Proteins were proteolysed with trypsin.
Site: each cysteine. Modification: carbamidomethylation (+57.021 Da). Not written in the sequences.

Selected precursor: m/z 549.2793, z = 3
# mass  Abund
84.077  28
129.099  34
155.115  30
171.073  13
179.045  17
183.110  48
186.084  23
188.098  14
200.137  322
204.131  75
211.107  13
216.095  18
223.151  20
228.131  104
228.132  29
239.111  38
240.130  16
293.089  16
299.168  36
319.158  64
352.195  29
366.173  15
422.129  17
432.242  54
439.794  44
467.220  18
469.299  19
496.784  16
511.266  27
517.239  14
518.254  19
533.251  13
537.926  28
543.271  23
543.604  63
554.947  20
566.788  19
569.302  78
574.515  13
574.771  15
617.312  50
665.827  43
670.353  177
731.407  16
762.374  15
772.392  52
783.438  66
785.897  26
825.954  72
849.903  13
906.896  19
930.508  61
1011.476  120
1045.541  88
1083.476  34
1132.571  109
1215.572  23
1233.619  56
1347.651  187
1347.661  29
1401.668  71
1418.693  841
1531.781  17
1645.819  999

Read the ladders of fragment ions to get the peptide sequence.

From precursor m/z 549.2793 and charge 3+, the neutral mass comes to 1644.816 Da.

Take water plus a proton (19.018) as the start and read the y series from the C-terminus:
y2 204.131: +185.113 = maybe G + K; order not shown
y3 319.158: +115.027 = D
y4 432.242: +113.084 = L/I
y5 569.302: +137.060 = H
y6 670.353: +101.051 = T
y7 783.438: +113.085 = L/I
y8 930.508: +147.070 = F
y9 1045.541: +115.033 = D
y10 1132.571: +87.030 = S
y11 1233.619: +101.048 = T
y12 1347.651: +114.032 = N
y13 1418.693: +71.042 = A
y14 1531.781: +113.088 = L/I
How far from the last y ion to MH+? 114.04 = N

b ions read from the N-terminal end; the starting point is a proton (1.007):
b2 228.132: +227.125 = maybe A + R, or L/I + N, or Q + V; order not shown
b3 299.168: +71.036 = A

What the steps support is NLANTSDFLTHLD<gap 185.113>; they leave the rest open. L = Leu or Ile.

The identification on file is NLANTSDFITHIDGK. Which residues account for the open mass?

185.113: GK, 185.116 by calculation
Whole peptide: calculated 1644.811 Da, measured 1644.816.

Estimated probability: 99%
Explained peaks:
204.131 y2 +GK
319.158 y3 +D
432.242 y4 +I
569.302 y5 +H
670.353 y6 +T
783.438 y7 +I
930.508 y8 +F
1045.541 y9 +D
1132.571 y10 +S
566.788 y10^2+
1233.619 y11 +T
617.312 y11^2+
1347.651 y12 +N
1418.693 y13 +A
1531.781 y14 +L
511.266 y14^3+
228.132 b2 +NL
299.168 b3 +A
665.827 y12-17^2+
1401.668 y13-17
211.107 b2-17
200.137 a2
543.271 p-18^3+
543.604 p-17^3+
1645.819 p